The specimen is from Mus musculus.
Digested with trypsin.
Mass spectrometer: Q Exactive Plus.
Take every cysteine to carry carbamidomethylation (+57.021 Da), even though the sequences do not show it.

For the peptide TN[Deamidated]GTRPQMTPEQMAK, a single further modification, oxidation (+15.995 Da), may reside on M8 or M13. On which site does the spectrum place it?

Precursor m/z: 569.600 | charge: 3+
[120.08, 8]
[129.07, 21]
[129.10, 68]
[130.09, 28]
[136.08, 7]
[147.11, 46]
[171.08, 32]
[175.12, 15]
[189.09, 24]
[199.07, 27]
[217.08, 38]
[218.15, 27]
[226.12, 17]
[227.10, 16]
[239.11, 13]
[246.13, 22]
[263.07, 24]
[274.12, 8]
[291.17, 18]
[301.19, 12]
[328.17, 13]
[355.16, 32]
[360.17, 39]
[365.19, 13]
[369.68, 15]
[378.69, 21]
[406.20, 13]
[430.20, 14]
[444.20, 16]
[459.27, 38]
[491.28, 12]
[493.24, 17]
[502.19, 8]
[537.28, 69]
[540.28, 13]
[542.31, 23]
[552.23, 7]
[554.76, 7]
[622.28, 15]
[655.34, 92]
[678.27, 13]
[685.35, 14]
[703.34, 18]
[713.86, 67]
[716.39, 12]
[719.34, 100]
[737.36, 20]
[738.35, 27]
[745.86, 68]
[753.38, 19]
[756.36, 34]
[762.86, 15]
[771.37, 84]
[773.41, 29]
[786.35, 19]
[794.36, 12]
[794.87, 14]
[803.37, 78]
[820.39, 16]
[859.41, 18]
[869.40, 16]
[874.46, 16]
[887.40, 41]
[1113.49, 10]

Answer: M13 (TN[Deamidated]GTRPQMTPEQM[Oxidation]AK). Ion(s) y6++ at 360.17, y6 at 719.34 and b8 at 887.40: match for M13, no match for M8.

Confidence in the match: 99%
Ion assignments: 129.10 y1-H2O, 130.09 y1-NH3, 147.11 y1, 189.09 a2, 199.07 b2-H2O, 217.08 b2, 218.15 y2, 226.12 PQ internal, 227.10 PE internal, 301.19 y3-CH4SO, 328.17 y6-CH4SO++, 355.16 PEQ internal, 360.17 y6++, 365.19 y3, 369.68 b7-H2O++, 378.69 b7++, 430.20 N[Deamidated]GTR internal, 444.20 b8++, 493.24 y4, 502.19 PEQM[Oxidation] internal, 622.28 y5, 655.34 y6-CH4SO, 713.86 y13-CH4SO++, 719.34 y6, 738.35 b7-H2O, 745.86 y13++, 756.36 b7, 771.37 y14-CH4SO++, 794.36 y14-H2O++, 794.87 y14-H2O++ isotope, 803.37 y14++, 820.39 y7, 859.41 a8, 869.40 b8-H2O, 887.40 b8